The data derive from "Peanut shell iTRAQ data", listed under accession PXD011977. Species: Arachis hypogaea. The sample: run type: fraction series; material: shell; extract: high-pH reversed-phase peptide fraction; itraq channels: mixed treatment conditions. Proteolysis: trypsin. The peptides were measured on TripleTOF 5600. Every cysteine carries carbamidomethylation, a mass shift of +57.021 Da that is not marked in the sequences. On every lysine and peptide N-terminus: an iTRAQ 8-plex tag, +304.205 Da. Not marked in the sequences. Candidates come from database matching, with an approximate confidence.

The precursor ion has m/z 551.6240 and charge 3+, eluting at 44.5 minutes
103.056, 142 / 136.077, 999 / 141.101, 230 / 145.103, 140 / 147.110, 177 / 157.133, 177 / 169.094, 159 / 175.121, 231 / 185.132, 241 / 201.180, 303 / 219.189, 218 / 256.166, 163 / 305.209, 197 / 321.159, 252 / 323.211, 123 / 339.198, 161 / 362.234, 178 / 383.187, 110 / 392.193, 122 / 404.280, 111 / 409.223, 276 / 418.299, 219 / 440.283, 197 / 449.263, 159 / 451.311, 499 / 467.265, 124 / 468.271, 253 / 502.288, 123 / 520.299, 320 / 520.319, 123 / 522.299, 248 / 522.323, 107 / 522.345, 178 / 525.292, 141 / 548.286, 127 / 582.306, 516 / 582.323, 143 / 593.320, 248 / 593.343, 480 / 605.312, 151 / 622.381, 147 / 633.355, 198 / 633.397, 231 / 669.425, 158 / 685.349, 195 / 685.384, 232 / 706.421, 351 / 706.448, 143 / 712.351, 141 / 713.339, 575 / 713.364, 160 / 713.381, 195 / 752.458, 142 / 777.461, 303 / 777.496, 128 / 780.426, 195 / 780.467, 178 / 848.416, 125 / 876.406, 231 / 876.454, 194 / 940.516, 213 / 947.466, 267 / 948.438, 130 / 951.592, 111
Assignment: YGGMYALALAYR
Estimated confidence: near certain, 99%
Formula: C70[13C]7H117N18[15N]O19S | Theoretical neutral mass: 1651.8699 Da | Precursor error: -11.9 ppm | Intensity explained: 36% | Precursor neutral mass: 1651.850 Da
Marked peaks:
103.056, 142 unassigned / 136.077, 999 Y immonium / 141.101, 230 unassigned / 145.103, 140 unassigned / 147.110, 177 unassigned / 157.133, 177 unassigned / 169.094, 159 unassigned / 175.121, 231 y1 / 185.132, 241 unassigned / 201.180, 303 unassigned / 219.189, 218 unassigned / 256.166, 163 internal ALA / 305.209, 197 unassigned / 321.159, 252 y2-NH3 / 323.211, 123 unassigned / 339.198, 161 unassigned / 362.234, 178 unassigned / 383.187, 110 unassigned / 392.193, 122 y3-NH3 / 404.280, 111 unassigned / 409.223, 276 y3 / 418.299, 219 unassigned / 440.283, 197 a1 / 449.263, 159 unassigned / 451.311, 499 unassigned / 467.265, 124 unassigned / 468.271, 253 b1 / 502.288, 123 unassigned / 520.299, 320 unassigned / 520.319, 123 unassigned / 522.299, 248 y4 / 522.323, 107 unassigned / 522.345, 178 unassigned / 525.292, 141 b2 / 548.286, 127 unassigned / 582.306, 516 unassigned / 582.323, 143 b3 / 593.320, 248 unassigned / 593.343, 480 y5 / 605.312, 151 unassigned / 622.381, 147 unassigned / 633.355, 198 unassigned / 633.397, 231 unassigned / 669.425, 158 unassigned / 685.349, 195 unassigned / 685.384, 232 unassigned / 706.421, 351 y6 / 706.448, 143 unassigned / 712.351, 141 unassigned / 713.339, 575 unassigned / 713.364, 160 b4 / 713.381, 195 unassigned / 752.458, 142 unassigned / 777.461, 303 y7 / 777.496, 128 unassigned / 780.426, 195 unassigned / 780.467, 178 unassigned / 848.416, 125 unassigned / 876.406, 231 b5 / 876.454, 194 unassigned / 940.516, 213 y8 / 947.466, 267 b6 / 948.438, 130 unassigned / 951.592, 111 unassigned